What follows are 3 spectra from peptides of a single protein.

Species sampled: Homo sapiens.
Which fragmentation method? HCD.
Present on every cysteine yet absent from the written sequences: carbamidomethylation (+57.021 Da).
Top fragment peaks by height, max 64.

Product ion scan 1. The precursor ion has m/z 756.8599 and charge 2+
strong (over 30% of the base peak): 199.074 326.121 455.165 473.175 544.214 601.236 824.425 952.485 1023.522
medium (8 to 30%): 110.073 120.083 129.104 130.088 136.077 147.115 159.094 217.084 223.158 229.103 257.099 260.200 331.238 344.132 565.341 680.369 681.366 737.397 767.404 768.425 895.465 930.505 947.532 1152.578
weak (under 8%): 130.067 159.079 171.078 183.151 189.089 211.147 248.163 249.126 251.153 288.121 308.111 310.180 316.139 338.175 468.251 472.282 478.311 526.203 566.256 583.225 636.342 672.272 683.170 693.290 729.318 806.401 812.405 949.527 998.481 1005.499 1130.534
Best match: CLSEAGAGSDSFALK - very high
Fragment matches: 147.115 (y(1)) | 260.200 (y(2)) | 331.238 (y(3)) | 478.311 (y(4)) | 565.341 (y(5)) | 680.369 (y(6)) | 767.404 (y(7)) | 824.425 (y(8)) | 895.465 (y(9)) | 952.485 (y(10)) | 1023.522 (y(11)) | 129.104 (y(1)-H2O) | 130.088 (y(1)-NH3) | 288.121 (int SEA) | 120.083 (imm F)

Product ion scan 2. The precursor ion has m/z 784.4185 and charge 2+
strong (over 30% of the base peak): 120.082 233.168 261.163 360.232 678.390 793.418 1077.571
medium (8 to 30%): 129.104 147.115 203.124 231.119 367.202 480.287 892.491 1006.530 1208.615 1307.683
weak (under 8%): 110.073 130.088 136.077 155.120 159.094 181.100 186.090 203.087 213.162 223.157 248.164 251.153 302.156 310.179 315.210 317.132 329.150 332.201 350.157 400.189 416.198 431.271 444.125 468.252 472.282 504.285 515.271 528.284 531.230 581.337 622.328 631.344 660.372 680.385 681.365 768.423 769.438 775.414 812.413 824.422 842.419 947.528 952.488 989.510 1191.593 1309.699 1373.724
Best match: FLVMANVDPTIGYK - very high
Fragment matches: 147.115 (y(1)) | 310.179 (y(2)) | 367.202 (y(3)) | 480.287 (y(4)) | 581.337 (y(5)) | 678.390 (y(6)) | 793.418 (y(7)) | 892.491 (y(8)) | 1006.530 (y(9)) | 1077.571 (y(10)) | 1208.615 (y(11)) | 1307.683 (y(12)) | 261.163 (b(2)) | 360.232 (b(3)) | 129.104 (y(1)-H2O) | 130.088 (y(1)-NH3) | 989.510 (y(9)-NH3) | 1191.593 (y(11)-NH3) | 233.168 (a(2)) | 186.090 (int AN) | 203.087 (int MA) | 203.124 (int VM-CO) | 213.162 (int LV) | 231.119 (int VM) | 302.156 (int VMA) | 317.132 (int MAN) | 329.150 (int NVD) | 400.189 (int ANVD) | 416.198 (int VMAN) | 120.082 (imm F) | 136.077 (imm Y)

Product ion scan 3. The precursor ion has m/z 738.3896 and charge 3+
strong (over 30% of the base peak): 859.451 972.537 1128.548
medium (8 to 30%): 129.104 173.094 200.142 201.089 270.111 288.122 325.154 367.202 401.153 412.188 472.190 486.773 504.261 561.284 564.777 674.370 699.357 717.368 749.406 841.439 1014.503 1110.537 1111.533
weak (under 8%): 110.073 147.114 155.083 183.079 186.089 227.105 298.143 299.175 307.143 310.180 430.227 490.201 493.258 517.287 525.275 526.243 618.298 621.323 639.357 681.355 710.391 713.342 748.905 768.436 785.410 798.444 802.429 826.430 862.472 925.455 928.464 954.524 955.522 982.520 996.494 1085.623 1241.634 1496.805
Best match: FENVKVPEANILGQIGHGYK - high
Fragment matches: 147.114 (y(1)) | 310.180 (y(2)) | 367.202 (y(3)) | 504.261 (y(4)) | 561.284 (y(5)) | 674.370 (y(6)) | 802.429 (y(7)) | 859.451 (y(8)) | 430.227 (y(8)^2) | 972.537 (y(9)) | 486.773 (y(9)^2) | 1085.623 (y(10)) | 1496.805 (y(14)) | 748.905 (y(14)^2) | 798.444 (y(15)^2) | 129.104 (y(1)-H2O) | 785.410 (y(7)-NH3) | 173.094 (int EA-CO) | 183.079 (int EA-H2O) | 186.089 (int AN) | 201.089 (int EA) | 227.105 (int PE) | 298.143 (int PEA) | 299.175 (int ANI) | 412.188 (int PEAN) | 525.275 (int PEANI) | 110.073 (imm H) | 749.406 (y(14)^2+i)

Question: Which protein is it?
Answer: Short/branched chain specific acyl-CoA dehydrogenase, mitochondrial (ACADSB, P45954).

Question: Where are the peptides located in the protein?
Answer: CLSEAGAGSDSFALK (175-189), FLVMANVDPTIGYK (217-230), FENVKVPEANILGQIGHGYK (265-284).

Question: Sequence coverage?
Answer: Together they cover 49 out of 432 residues (11%).